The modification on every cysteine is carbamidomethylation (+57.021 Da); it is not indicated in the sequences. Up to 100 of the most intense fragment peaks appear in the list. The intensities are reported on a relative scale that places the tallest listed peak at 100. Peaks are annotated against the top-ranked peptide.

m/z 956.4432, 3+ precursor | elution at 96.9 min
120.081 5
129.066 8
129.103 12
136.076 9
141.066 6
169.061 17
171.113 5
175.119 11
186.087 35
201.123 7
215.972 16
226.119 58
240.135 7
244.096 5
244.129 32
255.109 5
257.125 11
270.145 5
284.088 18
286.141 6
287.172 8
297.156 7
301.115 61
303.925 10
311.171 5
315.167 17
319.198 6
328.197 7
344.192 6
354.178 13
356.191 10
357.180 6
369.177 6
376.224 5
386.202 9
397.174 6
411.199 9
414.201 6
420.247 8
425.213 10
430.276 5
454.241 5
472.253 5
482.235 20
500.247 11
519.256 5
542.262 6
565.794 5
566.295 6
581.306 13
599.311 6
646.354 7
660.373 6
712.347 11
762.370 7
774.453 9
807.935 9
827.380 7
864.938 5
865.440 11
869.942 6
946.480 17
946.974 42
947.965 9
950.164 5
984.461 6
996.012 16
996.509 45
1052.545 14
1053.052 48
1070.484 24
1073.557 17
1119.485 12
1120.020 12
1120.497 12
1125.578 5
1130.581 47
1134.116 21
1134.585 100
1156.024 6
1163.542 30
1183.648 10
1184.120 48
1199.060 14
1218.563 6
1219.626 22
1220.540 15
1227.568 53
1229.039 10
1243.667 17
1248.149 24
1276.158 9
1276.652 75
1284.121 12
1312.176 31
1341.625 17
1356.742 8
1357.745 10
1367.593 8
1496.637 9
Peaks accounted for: 319.198: y3, 420.247: y4, 712.347: y6, 827.380: y7, 1119.485: y9, 1220.540: y10, 1367.593: y11, 1496.637: y12, 984.461: y16++, 1070.484: y18++, 1120.020: y19++, 1163.542: y20++, 1199.060: y21++, 1227.568: y22++, 1284.121: y23++, 1341.625: y24++, 186.087: b2, 301.115: b3, 414.201: b4, 542.262: b6, 129.103: y1-H2O, 201.123: y2-NH3, 1218.563: y22-H2O++, 169.061: b2-NH3, 284.088: b3-NH3, 397.174: b4-NH3, 386.202: a4, 226.119: internal-SVG-H2O, 244.129: internal-SVG, 286.141: internal-DLG, 315.167: internal-GASV, 357.180: internal-QDL, 120.081: imm F, 136.076: imm Y, 1120.497: y9 isotope
Best hit: GQDLGASVGDTIEKEFTYEDYETTAK (99%)
Modified residues: none
Formula: C124H187N29O49
Calculated monoisotopic mass: 2866.3032 Da
Precursor mass error: +1.6 ppm
Protein match: Purine nucleoside phosphorylase (Pnp2, Q9D8C9)
Taxon: Mus musculus

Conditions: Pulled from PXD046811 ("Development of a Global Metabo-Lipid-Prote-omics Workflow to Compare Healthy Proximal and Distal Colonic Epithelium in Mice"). Taxon: Mus musculus. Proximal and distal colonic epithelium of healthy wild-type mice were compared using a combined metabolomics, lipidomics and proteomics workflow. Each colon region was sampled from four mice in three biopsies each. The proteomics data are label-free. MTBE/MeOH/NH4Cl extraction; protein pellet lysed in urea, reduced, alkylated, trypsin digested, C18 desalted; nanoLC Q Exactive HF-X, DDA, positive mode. Recorded for this sample: genotype: wild type; health: healthy. Enzyme: trypsin. MS/MS on Q Exactive HF-X, fragmentation by HCD.